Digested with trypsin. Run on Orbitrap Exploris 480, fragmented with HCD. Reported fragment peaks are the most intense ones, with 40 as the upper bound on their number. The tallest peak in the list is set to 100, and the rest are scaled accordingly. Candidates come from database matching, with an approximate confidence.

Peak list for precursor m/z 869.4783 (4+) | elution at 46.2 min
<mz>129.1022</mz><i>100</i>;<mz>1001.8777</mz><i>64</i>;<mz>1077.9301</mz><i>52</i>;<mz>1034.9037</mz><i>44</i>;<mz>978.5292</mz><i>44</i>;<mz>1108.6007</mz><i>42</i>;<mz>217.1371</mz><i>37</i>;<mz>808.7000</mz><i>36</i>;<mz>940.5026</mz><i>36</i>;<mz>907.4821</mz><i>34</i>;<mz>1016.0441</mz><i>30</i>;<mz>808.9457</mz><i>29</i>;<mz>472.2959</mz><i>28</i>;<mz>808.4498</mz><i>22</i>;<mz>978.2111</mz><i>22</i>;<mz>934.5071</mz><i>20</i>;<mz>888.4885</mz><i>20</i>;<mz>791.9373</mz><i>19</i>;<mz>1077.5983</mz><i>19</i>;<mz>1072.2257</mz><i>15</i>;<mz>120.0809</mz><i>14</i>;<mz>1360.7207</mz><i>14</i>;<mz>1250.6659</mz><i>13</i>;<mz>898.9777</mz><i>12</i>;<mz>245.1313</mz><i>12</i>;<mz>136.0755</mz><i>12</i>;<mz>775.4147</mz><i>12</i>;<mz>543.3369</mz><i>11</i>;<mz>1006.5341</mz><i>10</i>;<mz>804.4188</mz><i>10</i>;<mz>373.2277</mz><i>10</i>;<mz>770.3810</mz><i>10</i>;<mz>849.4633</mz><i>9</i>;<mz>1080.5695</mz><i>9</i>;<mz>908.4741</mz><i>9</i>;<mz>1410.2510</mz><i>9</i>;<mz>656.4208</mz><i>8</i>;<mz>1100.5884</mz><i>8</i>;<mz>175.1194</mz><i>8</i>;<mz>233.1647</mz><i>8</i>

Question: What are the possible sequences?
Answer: MIKVAIVGYGNIGKYAVDALRAAPDMELAGIVR (near certain)

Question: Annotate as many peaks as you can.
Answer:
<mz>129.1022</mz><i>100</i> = unassigned;<mz>1001.8777</mz><i>64</i> = y29(3+);<mz>1077.9301</mz><i>52</i> = y31(3+) M+1;<mz>1034.9037</mz><i>44</i> = y30(3+);<mz>978.5292</mz><i>44</i> = unassigned;<mz>1108.6007</mz><i>42</i> = y21(2+);<mz>217.1371</mz><i>37</i> = a2;<mz>808.7000</mz><i>36</i> = y31(4+) M+1;<mz>940.5026</mz><i>36</i> = y27(3+);<mz>907.4821</mz><i>34</i> = y26(3+);<mz>1016.0441</mz><i>30</i> = y19(2+);<mz>808.9457</mz><i>29</i> = y31(4+) M+2;<mz>472.2959</mz><i>28</i> = b4;<mz>808.4498</mz><i>22</i> = y31(4+);<mz>978.2111</mz><i>22</i> = y28(3+);<mz>934.5071</mz><i>20</i> = y18(2+);<mz>888.4885</mz><i>20</i> = y8;<mz>791.9373</mz><i>19</i> = y15(2+);<mz>1077.5983</mz><i>19</i> = y31(3+);<mz>1072.2257</mz><i>15</i> = unassigned;<mz>120.0809</mz><i>14</i> = unassigned;<mz>1360.7207</mz><i>14</i> = y26(2+);<mz>1250.6659</mz><i>13</i> = y24(2+);<mz>898.9777</mz><i>12</i> = y17(2+);<mz>245.1313</mz><i>12</i> = b2;<mz>136.0755</mz><i>12</i> = imm Y;<mz>775.4147</mz><i>12</i> = unassigned;<mz>543.3369</mz><i>11</i> = b5;<mz>1006.5341</mz><i>10</i> = unassigned;<mz>804.4188</mz><i>10</i> = unassigned;<mz>373.2277</mz><i>10</i> = b3;<mz>770.3810</mz><i>10</i> = unassigned;<mz>849.4633</mz><i>9</i> = y16(2+);<mz>1080.5695</mz><i>9</i> = unassigned;<mz>908.4741</mz><i>9</i> = unassigned;<mz>1410.2510</mz><i>9</i> = y27(2+);<mz>656.4208</mz><i>8</i> = b6;<mz>1100.5884</mz><i>8</i> = y10;<mz>175.1194</mz><i>8</i> = y1;<mz>233.1647</mz><i>8</i> = unassigned